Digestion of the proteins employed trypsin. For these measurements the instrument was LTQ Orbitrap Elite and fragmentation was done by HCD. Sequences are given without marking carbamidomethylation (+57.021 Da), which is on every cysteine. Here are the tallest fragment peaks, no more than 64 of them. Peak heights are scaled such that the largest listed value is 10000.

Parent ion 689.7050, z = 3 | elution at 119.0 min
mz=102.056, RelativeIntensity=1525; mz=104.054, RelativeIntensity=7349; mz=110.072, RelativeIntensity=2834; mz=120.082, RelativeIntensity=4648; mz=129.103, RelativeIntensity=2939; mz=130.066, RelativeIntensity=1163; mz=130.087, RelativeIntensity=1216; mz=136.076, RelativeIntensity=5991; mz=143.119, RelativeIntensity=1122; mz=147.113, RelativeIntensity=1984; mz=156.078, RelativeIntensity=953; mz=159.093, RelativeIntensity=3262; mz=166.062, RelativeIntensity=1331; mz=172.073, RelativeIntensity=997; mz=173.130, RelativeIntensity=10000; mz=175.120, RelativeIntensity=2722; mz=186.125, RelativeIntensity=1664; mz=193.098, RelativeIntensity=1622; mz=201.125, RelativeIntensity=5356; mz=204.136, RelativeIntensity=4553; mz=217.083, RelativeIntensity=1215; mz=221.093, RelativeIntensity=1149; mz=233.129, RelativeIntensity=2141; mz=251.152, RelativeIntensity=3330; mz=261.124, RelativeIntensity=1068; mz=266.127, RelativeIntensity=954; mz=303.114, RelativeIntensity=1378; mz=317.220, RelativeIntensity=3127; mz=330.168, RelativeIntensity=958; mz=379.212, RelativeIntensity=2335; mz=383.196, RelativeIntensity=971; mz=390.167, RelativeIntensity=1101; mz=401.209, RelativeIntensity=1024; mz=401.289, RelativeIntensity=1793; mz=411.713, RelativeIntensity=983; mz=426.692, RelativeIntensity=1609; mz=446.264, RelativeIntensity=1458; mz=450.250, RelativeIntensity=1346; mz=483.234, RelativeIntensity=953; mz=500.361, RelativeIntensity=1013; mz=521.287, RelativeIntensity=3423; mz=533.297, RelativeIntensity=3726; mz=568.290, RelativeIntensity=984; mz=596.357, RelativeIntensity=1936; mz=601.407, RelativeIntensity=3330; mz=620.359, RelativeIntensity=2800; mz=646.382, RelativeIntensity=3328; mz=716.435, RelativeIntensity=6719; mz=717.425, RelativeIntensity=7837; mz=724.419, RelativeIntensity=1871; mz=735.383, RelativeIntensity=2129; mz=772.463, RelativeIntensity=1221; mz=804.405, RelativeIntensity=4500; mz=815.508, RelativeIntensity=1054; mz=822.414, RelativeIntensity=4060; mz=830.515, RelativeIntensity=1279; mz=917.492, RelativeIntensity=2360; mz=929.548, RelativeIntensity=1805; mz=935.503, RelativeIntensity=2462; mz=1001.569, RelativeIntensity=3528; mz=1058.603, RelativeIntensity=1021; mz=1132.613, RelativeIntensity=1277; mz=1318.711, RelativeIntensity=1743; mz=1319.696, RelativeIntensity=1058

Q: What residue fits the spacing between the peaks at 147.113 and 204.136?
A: A gap of 57.023 fits glycine (G), residue mass 57.021.

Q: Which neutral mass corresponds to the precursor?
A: The neutral mass is 2066.093 Da, from (m/z − 1.00728) × 3.

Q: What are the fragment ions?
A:
- y1, 147.113
- y2, 204.136
- y3, 317.220
- y4, 446.264
- y5, 533.297
- y6, 646.382
- y7, 717.425
- y10, 1001.569
- y11, 1132.613
- b2, 251.152
- b3, 379.212
- b4, 450.250
- b5, 521.287
- b6, 620.359
- b7, 735.383
- b8, 822.414
- b8 2+, 411.713
- b9, 935.503
- y1-H2O, 129.103
- y1-NH3, 130.087
- y2-H2O, 186.125
- b8-H2O, 804.405
- b9-H2O, 917.492
- GN internal, 172.073
- SE internal, 217.083
- HQ internal, 266.127
- MGN internal, 303.114
- LSE internal, 330.168
- ALSE internal, 401.209
- immonium E, 102.056
- immonium M, 104.054
- immonium H, 110.072

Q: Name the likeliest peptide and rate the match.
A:
#1 IHQAAVDSLMGNLALSEIGK, firm
Probably mixed in: SIVGYETPYENVDTVLIR (3+, m/z 690.03): y1 175.120, b2 201.125, y3 401.289, y4 500.361, y5 601.407, y6 716.435, y7 815.508, y8 929.548, y11 1318.711